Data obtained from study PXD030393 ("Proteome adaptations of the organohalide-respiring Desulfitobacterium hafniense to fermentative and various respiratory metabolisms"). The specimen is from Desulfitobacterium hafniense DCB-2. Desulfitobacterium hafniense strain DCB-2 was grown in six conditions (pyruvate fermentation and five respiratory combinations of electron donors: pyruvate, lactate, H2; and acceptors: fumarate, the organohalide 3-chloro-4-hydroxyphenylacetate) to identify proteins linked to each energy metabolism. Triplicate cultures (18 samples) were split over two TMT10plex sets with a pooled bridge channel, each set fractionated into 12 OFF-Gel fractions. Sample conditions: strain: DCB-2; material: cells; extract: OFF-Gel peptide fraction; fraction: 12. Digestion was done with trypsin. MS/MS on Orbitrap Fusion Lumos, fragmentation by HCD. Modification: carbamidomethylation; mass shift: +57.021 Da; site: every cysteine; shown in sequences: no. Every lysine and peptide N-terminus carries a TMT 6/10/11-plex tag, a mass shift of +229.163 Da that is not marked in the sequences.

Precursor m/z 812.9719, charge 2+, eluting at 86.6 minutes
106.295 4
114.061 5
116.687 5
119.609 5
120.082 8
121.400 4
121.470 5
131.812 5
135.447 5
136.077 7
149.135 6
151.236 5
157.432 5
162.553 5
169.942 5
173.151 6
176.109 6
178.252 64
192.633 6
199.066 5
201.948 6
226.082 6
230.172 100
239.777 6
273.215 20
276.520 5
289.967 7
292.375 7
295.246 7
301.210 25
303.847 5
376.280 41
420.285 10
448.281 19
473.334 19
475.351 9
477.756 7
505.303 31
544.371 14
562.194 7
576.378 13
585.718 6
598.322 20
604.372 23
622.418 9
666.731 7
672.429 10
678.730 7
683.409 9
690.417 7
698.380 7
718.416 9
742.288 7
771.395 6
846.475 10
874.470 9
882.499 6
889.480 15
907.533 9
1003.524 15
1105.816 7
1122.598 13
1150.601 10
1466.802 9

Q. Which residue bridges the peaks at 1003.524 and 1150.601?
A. Observed difference: 147.077. Matching residue: phenylalanine (F). Residue mass: 147.068.

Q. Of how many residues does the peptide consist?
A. Number of residues: 11.

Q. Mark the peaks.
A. y1 +K (376.280), y2 +V (475.351), y3 +F (622.418), y6 +GNN (907.533), b1 +A (301.210), b2 +F (448.281), b3 +G (505.303), b4 +V (604.372), b5 +N (718.416), b7 +GN (889.480), b8 +N (1003.524), b9 +F (1150.601), a1 (273.215), a2 (420.285), a4 (576.378), a5 (690.417), a9 (1122.598), imm(F) (120.082), tag ion (230.172)

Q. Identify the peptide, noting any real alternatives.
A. AFGVNGNNFVK
Assignment confidence: confident, 99%

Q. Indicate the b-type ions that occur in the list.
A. b1, b2, b3, b4, b5, b7, b8 and b9.